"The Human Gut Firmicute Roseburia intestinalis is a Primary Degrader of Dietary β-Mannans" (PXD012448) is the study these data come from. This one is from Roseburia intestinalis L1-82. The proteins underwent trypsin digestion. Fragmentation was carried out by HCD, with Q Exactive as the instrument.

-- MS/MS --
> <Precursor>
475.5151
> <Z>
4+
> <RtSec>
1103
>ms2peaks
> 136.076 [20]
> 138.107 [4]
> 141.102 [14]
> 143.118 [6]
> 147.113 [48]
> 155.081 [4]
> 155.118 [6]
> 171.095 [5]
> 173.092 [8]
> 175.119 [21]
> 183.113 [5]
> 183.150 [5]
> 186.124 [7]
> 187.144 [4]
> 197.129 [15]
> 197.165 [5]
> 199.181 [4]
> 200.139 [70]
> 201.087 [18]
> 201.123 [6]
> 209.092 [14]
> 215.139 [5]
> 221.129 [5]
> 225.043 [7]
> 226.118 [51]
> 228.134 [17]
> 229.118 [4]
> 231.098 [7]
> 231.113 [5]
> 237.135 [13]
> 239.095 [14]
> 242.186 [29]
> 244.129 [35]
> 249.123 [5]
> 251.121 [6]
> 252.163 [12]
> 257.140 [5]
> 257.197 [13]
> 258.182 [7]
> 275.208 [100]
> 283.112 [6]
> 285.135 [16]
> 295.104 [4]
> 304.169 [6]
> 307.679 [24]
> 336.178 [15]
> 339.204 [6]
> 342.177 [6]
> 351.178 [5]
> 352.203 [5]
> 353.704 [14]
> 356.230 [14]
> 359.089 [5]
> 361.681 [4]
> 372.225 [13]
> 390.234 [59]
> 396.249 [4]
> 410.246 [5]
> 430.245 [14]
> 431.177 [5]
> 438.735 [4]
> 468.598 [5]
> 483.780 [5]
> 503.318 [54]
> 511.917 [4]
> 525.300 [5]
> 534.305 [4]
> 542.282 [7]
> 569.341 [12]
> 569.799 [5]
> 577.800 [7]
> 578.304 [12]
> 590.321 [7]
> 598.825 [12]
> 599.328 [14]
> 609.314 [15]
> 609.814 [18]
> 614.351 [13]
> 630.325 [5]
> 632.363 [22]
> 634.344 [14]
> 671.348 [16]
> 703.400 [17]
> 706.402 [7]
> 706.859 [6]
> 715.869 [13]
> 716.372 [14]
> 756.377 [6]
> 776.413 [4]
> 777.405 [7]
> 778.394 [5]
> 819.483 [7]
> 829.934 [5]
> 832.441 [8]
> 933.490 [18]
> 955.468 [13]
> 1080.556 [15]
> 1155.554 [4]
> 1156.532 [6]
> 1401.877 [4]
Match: IKNINVHFTEAEIDKK
Chance of being right: 99%
PTMs: none
Molecular formula: C85H139N23O26
Calculated mass: 1898.0262 Da
Error: +2.7 ppm
Cleavages seen: 13 of 15
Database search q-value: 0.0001
Organism: Roseburia intestinalis
Observed mass: 1898.031 Da
Annotated peaks: 138.107 y2++, 147.113 y1, 173.092 internal EA-CO, 200.139 internal NI-CO, 201.087 internal EA, 201.123 internal ID-CO, 221.129 internal FT-CO, 228.134 internal NI, 229.118 internal ID, 231.098 internal TE, 231.113 internal FT-H2O, 237.135 internal VH, 242.186 b2, 244.129 internal DK, 249.123 internal FT, 252.163 y4++, 257.140 internal HF-CO, 257.197 y2-H2O, 258.182 y2-NH3, 275.208 y2, 285.135 internal HF, 307.679 y5-H2O++, 339.204 b3-NH3, 342.177 internal NIN, 351.178 internal NVH, 352.203 y6++, 356.230 b3, 372.225 y3-H2O, 390.234 y3, 410.246 b7++, 431.177 internal TEAE, 483.780 b8++, 503.318 y4, 525.300 b9-H2O++, 534.305 b9++, 542.282 b14+++, 598.825 b10++, 599.328 b10++ M+1, 609.314 y10++, 609.814 y10++ M+1, 614.351 y5-H2O, 632.363 y5, 634.344 b11++, 703.400 y6, 706.859 y12-H2O++, 715.869 y12++, 716.372 y12++ M+1, 819.483 b7, 832.441 y7, 933.490 y8, 1080.556 y9